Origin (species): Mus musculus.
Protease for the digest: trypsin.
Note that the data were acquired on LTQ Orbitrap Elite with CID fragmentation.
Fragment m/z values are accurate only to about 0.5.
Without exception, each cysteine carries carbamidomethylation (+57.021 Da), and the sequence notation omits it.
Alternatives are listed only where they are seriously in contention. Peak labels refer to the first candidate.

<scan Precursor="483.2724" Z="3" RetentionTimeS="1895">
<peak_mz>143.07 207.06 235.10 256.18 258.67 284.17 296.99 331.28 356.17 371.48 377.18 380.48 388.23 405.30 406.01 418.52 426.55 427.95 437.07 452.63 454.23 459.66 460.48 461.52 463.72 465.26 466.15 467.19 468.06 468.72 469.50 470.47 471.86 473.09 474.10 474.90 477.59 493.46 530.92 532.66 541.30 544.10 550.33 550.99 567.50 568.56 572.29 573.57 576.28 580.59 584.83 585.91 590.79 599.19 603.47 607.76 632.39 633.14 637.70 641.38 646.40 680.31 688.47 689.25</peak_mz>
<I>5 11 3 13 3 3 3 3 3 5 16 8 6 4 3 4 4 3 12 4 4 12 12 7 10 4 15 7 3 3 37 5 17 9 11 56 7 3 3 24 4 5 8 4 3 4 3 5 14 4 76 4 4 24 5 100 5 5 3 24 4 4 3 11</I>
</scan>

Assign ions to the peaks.
388.23	y3
380.48	y6²⁺
437.07	y7²⁺
550.33	y9²⁺
607.76	y10²⁺
459.66	y11³⁺
235.10	b2
576.28	b5
207.06	a2
689.25	b6 or y11²⁺

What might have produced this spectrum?
AYNNLIKDKVNR, probability 99%